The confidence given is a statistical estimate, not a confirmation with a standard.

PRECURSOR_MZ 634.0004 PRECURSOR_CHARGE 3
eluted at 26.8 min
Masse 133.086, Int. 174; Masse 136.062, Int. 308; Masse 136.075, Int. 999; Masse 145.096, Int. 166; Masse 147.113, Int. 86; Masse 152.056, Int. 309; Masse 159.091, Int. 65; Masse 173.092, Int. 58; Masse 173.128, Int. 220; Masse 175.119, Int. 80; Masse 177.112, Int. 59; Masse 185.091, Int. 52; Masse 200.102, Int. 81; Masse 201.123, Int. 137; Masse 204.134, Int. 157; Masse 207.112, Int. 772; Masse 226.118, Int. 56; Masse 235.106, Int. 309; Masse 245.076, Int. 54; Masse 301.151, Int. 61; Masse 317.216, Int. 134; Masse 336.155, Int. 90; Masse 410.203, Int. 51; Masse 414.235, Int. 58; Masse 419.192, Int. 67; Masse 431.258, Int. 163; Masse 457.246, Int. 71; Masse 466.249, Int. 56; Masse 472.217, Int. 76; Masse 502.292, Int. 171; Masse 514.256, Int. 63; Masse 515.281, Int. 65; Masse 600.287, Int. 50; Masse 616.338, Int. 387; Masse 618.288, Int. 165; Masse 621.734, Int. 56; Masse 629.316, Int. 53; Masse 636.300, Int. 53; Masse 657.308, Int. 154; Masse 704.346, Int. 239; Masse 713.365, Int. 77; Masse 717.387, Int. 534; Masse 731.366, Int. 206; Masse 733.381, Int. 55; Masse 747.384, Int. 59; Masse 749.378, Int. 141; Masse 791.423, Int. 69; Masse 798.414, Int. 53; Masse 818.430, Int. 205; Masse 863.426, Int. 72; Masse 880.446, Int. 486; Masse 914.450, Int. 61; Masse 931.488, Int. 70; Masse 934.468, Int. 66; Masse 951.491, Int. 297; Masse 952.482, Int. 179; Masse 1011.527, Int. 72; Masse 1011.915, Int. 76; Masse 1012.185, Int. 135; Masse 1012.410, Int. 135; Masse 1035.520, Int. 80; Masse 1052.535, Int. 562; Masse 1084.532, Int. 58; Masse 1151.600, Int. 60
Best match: AYTTAQLVTAYTNANLGK
Probability: 0.99
Modified residues: none; Calculated mass: 1898.9738 Da; Precursor error: +2.9 ppm; Share of listed intensity explained: 68%; Bonds covered: 14 of 17; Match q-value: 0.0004; Source protein: S-layer protein (rsaA, P35828); Protein positions: 2-19; Organism: Caulobacter vibrioides; Measured neutral mass: 1898.979 Da
Annotated peaks: immonium Y (136.075), internal-TA-CO (145.096), y1 (147.113), internal-TA (173.092), internal-VT-CO (173.128), internal-AQ (200.102), internal-VT (201.123), y2 (204.134), a2 (207.112), b2 (235.106), internal-TAQ (301.151), y3 (317.216), b3 (336.155), y4-NH3 (414.235), b4-H2O (419.192), y4 (431.258), y5 (502.292), y6 (616.338), b6-H2O (618.288), b6 (636.300), y7 (717.387), b7-H2O (731.366), b7 (749.378), y8-NH3 (863.426), y8 (880.446), b9-H2O (931.488), y9-NH3 (934.468), y9 (951.491), y10-NH3 (1035.520), y10 (1052.535), y11 (1151.600)

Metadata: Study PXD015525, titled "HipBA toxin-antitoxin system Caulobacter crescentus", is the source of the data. Taxonomy: Caulobacter vibrioides NA1000. The study examines three hipBA toxin-antitoxin modules in Caulobacter crescentus and their role in antibiotic persistence and phosphorylation of aminoacyl-tRNA synthetases. These runs are an initial phosphoproteome of unstressed wild-type NA1000 in exponential growth, analysed as strong cation exchange fractions enriched for phosphopeptides. Recorded for this sample: strain: NA1000; material: cells; genotype: wild type; time: exponential phase; medium: PYE; extract: SCX fraction, IMAC phosphopeptide enrichment. The proteins were cleaved with trypsin. Peptides were fragmented with HCD and the spectra were recorded on Q Exactive.